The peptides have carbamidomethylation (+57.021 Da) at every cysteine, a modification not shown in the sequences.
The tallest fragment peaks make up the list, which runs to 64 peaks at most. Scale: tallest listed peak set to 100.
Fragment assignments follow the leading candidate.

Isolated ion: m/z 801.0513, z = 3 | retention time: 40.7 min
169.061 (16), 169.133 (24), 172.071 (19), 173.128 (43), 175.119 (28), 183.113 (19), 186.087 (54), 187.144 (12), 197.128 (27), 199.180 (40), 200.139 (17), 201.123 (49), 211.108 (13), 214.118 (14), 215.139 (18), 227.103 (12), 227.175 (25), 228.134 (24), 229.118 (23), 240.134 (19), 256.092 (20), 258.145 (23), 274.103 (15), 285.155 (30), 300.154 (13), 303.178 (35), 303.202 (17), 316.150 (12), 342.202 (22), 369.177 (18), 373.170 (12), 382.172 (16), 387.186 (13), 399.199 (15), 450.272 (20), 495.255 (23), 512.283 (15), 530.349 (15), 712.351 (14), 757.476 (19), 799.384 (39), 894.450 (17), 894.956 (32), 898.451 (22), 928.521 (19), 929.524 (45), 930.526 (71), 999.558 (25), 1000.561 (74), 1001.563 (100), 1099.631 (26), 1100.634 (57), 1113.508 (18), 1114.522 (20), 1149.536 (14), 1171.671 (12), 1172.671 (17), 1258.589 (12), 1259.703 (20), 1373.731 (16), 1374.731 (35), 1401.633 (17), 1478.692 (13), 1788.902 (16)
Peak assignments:
303.202,y3 +GVK
450.272,y4 +F
712.351,y6 +MM
799.384,y7 +S
898.451,y8 +V
1114.522,y10 +SE
1258.589,y12 +GS
186.087,b2 +AN
285.155,b3 +V
399.199,b4 +N
512.283,b5 +I
169.061,b2-NH3
382.172,b4-NH3
495.255,b5-NH3
ID: ANVNIEM(+15.99)INQGSSEVSMMFGVK
Probability: 90%
Modified residues: oxidation on M7
Elemental formula: C100H165N27O35S3
Precursor mass error: +8.2 ppm
Bond coverage: 11 of 21
Protein's organism: Acetivibrio thermocellus

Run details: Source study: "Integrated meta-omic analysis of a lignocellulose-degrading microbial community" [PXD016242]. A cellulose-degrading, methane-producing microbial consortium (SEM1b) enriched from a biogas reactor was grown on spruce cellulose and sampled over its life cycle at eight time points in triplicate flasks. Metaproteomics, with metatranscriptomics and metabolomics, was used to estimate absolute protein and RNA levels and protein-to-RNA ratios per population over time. Recorded for this sample: organism: SEM1b microbial consortium (Ruminiclostridium thermocellum, Coprothermobacter proteolyticus, Methanothermobacter thermautotrophicus and others); material: cells from culture; medium: spruce cellulose medium; time: 13 h. The protein sample was treated with trypsin for digestion. For these measurements the instrument was Q Exactive and fragmentation was done by HCD.